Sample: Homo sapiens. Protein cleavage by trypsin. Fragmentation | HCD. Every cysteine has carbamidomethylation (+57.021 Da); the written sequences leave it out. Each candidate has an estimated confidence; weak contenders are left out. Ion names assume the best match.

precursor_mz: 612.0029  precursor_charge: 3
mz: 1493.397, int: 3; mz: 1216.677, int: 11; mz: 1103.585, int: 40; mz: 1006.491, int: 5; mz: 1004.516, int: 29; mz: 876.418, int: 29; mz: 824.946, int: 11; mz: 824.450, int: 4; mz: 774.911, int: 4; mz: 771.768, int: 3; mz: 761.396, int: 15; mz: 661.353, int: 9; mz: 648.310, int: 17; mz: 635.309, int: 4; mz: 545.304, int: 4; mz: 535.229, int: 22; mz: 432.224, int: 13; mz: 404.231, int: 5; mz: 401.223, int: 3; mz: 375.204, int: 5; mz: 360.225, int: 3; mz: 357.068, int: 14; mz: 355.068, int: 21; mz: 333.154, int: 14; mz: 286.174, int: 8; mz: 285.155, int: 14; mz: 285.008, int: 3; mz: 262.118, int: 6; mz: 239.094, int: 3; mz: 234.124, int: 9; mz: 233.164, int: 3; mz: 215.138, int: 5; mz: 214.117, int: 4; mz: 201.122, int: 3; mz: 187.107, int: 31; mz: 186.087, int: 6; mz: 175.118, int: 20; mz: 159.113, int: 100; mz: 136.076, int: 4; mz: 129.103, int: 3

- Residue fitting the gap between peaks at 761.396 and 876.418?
  A gap of 115.022 fits aspartate (D), residue mass 115.027.

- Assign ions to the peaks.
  [(175.118, "y1"), (535.229, "y4"), (648.310, "y5"), (761.396, "y6"), (876.418, "y7"), (1004.516, "y8"), (1103.585, "y9"), (1216.677, "y10"), (774.911, "y13^2"), (824.450, "y14^2"), (187.107, "b2"), (286.174, "b3"), (159.113, "a2"), (186.087, "internal AN"), (234.124, "internal NF-28"), (262.118, "internal NF"), (285.155, "internal VAN"), (333.154, "internal ANF"), (360.225, "internal FIV"), (375.204, "internal NFI"), (432.224, "internal VANF")]

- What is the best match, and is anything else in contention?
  {"SVVANFIVKDLLMNDR": "99%"}

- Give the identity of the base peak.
  Assignment for m/z 159.113: a2, i.e. the first 2 residues (SV), charge 1+, minus CO.